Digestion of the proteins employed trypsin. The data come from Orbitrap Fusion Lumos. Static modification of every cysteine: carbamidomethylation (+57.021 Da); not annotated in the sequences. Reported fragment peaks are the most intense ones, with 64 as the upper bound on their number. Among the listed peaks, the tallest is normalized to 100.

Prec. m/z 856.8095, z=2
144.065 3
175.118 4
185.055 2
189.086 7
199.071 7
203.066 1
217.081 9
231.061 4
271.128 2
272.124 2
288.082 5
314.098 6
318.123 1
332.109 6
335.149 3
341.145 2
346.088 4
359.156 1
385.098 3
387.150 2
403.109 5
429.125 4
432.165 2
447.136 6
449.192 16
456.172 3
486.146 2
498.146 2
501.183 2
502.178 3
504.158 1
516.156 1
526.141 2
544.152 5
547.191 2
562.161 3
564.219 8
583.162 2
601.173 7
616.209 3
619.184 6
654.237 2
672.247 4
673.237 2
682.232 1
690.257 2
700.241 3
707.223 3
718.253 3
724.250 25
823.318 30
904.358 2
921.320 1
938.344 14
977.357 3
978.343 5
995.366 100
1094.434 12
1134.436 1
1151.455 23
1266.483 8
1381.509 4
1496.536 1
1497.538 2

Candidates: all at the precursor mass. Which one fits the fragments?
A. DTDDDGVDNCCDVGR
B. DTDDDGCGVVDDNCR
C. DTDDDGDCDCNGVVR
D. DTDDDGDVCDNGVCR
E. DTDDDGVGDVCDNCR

Answer: E
Counting the matched b and y ions gives 13 for A, 14 for B, 11 for C, 12 for D and 19 for E.

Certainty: firm, 99%
Peak labels: 175.12 -> y1, 189.09 -> a2, 199.07 -> b2-18, 203.07 -> internal DD-28, 217.08 -> b2, 231.06 -> internal DD, 272.12 -> internal DGV, 288.08 -> internal DDG, 314.10 -> b3-18, 318.12 -> y2-17, 332.11 -> b3, 335.15 -> y2, 346.09 -> internal DDD, 387.15 -> internal DDGV, 403.11 -> internal DDDG, 429.13 -> b4-18, 432.17 -> y3-17, 447.14 -> b4, 449.19 -> y3, 544.15 -> b5-18, 547.19 -> y4-17, 562.16 -> b5, 564.22 -> y4, 601.17 -> b6-18, 619.18 -> b6, 690.26 -> a7, 700.24 -> b7-18, 707.22 -> y5-17, 718.25 -> b7, 724.25 -> y5, 823.32 -> y6, 921.32 -> y7-17, 938.34 -> y7, 977.36 -> y8-18, 978.34 -> y8-17, 995.37 -> y8, 1094.43 -> y9, 1134.44 -> y10-17, 1151.46 -> y10, 1266.48 -> y11, 1381.51 -> y12, 1496.54 -> y13, 1497.54 -> y13 M+1